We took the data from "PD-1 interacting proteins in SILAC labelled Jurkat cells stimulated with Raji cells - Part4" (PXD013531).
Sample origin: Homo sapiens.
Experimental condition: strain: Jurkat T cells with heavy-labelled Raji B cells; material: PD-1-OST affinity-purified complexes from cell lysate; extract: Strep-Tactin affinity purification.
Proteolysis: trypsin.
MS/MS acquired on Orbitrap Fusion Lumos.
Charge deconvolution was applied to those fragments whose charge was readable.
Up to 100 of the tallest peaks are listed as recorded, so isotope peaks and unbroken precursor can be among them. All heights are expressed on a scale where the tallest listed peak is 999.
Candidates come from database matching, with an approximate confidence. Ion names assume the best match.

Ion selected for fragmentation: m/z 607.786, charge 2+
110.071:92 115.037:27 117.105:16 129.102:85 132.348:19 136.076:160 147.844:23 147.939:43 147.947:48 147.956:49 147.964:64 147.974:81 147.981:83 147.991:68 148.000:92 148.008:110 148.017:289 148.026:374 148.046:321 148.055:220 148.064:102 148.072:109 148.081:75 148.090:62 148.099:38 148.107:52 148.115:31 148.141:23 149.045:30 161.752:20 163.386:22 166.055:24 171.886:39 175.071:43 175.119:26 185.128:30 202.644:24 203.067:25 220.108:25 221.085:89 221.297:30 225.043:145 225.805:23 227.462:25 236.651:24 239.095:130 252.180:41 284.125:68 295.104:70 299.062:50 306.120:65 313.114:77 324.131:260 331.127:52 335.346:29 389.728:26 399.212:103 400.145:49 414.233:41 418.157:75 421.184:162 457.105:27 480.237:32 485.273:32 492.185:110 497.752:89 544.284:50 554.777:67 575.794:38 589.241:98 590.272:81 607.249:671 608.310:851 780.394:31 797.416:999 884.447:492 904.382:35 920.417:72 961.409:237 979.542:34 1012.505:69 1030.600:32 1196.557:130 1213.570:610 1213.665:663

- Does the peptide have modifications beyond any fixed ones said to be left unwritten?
  Yes, the peptide is modified: a heavy SILAC label on R11.

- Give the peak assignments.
  185.128 = y1+ | 414.233 = y3+ | 485.273 = y4+ | 797.416 = y7+ | 399.212 = y7++ | 884.447 = y8+ | 1012.505 = y9+ | 203.067 = b2+ | 331.127 = b3+ | 418.157 = b4+ | 780.394 = y7-NH3+ | 497.752 = y9-H2O++ | 313.114 = b3-H2O+ | 400.145 = b4-H2O+ | 175.071 = a2+

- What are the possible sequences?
  DSQSPNTATQR(+10.01)
Conf.: 0.99